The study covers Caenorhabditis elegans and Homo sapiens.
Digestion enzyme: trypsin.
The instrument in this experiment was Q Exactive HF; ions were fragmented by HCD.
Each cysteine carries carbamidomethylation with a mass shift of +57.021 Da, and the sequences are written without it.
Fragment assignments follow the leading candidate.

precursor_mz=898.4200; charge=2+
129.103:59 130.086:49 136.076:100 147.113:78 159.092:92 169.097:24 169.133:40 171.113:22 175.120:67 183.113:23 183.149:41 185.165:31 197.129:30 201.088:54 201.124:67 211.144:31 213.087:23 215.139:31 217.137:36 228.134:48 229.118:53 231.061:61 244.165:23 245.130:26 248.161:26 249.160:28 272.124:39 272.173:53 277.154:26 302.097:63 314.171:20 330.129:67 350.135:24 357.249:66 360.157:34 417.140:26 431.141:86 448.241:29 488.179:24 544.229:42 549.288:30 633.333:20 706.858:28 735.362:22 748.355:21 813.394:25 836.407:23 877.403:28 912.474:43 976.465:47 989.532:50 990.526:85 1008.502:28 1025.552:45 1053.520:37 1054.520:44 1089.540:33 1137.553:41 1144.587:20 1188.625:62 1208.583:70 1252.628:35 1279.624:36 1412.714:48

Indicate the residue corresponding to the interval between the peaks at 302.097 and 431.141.
The gap amounts to 129.044; the matching residue is glutamate (E) at residue mass 129.043.

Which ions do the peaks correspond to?
y1 147.11
y3 357.25
y5 633.33
y6 748.36
y7 877.40
y8 976.47
y9 1089.54
y10 1252.63
b2 231.06
b3 302.10
b4 431.14
b5 544.23
y1-H2O 129.10
y1-NH3 130.09
y7-CH4SO 813.39
y9-CH4SO 1025.55
AEL internal 314.17
imm Y 136.08

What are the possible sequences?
{"DDAELYIVEDEM[Oxidation]PIK": "secure, 99%"}

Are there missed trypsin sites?
No missed cleavages.

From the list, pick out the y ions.
y1, y3, y5, y6, y7, y8, y9 and y10.